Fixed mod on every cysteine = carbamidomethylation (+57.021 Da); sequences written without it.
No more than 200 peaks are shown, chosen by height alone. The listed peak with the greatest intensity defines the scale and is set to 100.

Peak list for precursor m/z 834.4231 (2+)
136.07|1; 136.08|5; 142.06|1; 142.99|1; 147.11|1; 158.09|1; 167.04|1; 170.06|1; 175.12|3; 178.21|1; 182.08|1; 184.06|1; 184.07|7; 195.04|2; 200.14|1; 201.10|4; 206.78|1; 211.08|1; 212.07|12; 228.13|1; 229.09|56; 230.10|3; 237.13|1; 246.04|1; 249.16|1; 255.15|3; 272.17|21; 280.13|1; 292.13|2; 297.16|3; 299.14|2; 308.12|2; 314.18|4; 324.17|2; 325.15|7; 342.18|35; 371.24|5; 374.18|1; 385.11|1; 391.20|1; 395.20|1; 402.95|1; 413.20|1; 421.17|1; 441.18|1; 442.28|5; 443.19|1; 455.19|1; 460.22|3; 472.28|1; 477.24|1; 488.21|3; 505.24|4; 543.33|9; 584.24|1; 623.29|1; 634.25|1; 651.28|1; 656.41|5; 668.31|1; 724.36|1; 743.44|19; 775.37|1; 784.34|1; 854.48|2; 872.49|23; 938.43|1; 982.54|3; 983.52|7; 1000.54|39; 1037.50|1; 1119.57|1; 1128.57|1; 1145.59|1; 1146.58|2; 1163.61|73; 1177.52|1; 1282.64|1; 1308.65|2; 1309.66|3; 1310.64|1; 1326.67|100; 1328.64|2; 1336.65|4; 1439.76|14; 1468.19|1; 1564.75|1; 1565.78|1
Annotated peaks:
175.12 y1+ +R
272.17 y2+ +P
371.24 y3+ +V
442.28 y4+ +A
543.33 y5+ +T
656.41 y6+ +L
743.44 y7+ +S
872.49 y8+ +E
1000.54 y9+ +Q
1163.61 y10+ +Y
1326.67 y11+ +Y
1439.76 y12+ +I
229.09 b2+ +NN
342.18 b3+ +I
505.24 b4+ +Y
668.31 b5+ +Y
158.09 y1-NH3+
255.15 y2-NH3+
854.48 y8-H2O+
982.54 y9-H2O+
983.52 y9-NH3+
1145.59 y10-H2O+
1146.58 y10-NH3+
211.08 b2-H2O+
212.07 b2-NH3+
324.17 b3-H2O+
325.15 b3-NH3+
488.21 b4-NH3+
651.28 b5-NH3+
201.10 a2+
314.18 a3+
477.24 a4+
200.14 NI-CO internal
228.13 NI internal
292.13 YQ internal
391.20 NIY internal
421.17 YQE internal
455.19 YYQ internal
584.24 YYQE internal
136.08 Y immonium
230.10 b2+ M+1
Sequence: NNIYYQESLTAVPR [confident, 99%]
PTMs: none; Elemental formula: C74H114N20O24; Matched intensity: 90%; Bonds covered: 12 of 13; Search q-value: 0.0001; From protein: Venom dipeptidyl peptidase 4 (LOC113507516, A0A7E5X0F6); Organism: Trichoplusia ni; Order not shown by the fragments: none

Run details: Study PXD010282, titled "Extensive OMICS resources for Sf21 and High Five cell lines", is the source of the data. The study covers Spodoptera frugiperda and Trichoplusia ni. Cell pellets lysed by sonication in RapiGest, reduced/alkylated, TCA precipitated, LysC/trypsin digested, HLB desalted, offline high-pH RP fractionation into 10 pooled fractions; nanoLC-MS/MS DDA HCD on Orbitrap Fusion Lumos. The digesting enzyme was trypsin. The peak lists were processed by MaxQuant, which moves fragments of known charge to their 1+ m/z.